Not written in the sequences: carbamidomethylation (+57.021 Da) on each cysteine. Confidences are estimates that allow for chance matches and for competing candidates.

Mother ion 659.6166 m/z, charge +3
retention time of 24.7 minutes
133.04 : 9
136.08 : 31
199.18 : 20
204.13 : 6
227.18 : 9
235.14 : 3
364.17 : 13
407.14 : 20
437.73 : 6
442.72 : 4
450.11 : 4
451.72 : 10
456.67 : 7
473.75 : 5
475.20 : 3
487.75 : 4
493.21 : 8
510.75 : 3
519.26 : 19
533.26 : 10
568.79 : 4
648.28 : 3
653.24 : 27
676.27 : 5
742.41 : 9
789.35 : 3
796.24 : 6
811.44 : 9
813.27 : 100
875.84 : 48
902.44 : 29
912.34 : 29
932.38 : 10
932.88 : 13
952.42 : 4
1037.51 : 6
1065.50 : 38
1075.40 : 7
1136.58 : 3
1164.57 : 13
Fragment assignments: 204.13: y2; 364.17: y3; 493.21: y4; 653.24: y5; 813.27: y6; 407.14: y6 2+; 912.34: y7; 456.67: y7 2+; 1075.40: y8; 875.84: y13 2+; 932.38: y14 2+; 227.18: b2; 742.41: b6; 902.44: b7; 451.72: b7 2+; 1065.50: b8; 533.26: b8 2+; 1164.57: b9; 475.20: y4-H2O; 796.24: y6-NH3; 442.72: b7-H2O 2+; 199.18: a2; 1037.51: a8; 1136.58: a9; 450.11: int. CCE; 133.04: imm C(cam); 136.08: imm Y; 932.88: y14 2+ isotope
Putative peptide: LLTREECYVCCECGK (very strong, 99%)
Modifications: only the fixed ones; Chemical formula: C79H129N23O28S4; Share of listed intensity explained: 88%; Backbone bonds with an ion: 10 of 14; Observed mass: 1975.828 Da

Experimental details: The sample: run type: standard. The data were collected using HCD fragmentation. No biological sample was used; the peptides were synthesised.